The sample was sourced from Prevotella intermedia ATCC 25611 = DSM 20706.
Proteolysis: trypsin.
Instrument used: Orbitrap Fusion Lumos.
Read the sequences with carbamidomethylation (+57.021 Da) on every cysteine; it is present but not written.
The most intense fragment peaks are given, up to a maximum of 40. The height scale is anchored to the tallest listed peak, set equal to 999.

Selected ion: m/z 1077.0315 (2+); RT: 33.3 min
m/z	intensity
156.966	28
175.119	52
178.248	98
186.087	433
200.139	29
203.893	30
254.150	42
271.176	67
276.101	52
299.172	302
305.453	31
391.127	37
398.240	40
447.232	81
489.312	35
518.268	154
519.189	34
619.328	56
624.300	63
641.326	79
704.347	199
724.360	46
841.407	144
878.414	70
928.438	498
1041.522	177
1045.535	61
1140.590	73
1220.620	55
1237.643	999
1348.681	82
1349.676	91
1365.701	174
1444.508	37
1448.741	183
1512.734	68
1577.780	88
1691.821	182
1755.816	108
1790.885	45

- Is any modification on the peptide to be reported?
  Yes. What should be reported: oxidation on M7.

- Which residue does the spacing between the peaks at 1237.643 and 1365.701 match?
  A difference of 128.058 is observed; it matches glutamine (Q), residue mass 128.059.

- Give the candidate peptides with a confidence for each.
  ANIVNEM[Oxidation]QPVISHWANASR
Chance of being right: 99%

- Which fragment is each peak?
  y11 (1237.643) | y8 (928.438) | b2 (186.087) | b3 (299.172) | y6 (704.347) | y13-CH4SO (1448.741) | y15-CH4SO (1691.821) | y9 (1041.522) | y12 (1365.701) | y5 (518.268) | y7 (841.407) | y15 (1755.816) | y12-NH3 isotope (1349.676) | y14-CH4SO (1577.780) | y12-NH3 (1348.681) | y4 (447.232) | b6 (641.326) | y10 (1140.590) | y15(2+) (878.414) | y13 (1512.734) | a3 (271.176) | b6-NH3 (624.300) | y11(2+) (619.328) | y11-NH3 (1220.620) | y1 (175.119) | int(M[Oxidation]Q) (276.101) | b7-CH4SO (724.360) | y16-CH4SO (1790.885) | b4 (398.240) | int(NEM[Oxidation]) (391.127) | int(NEM[Oxidation]Q) (519.189)

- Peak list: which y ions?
  y1, y4, y5, y6, y7, y8, y9, y10, y11, y12, y13 and y15.

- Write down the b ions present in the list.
  b2, b3, b4 and b6.

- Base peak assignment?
  m/z 1237.643 is identified as y11, representing the last 11 residues (PVISHWANASR), charge 1+.

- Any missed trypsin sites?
  Missed cleavages: none.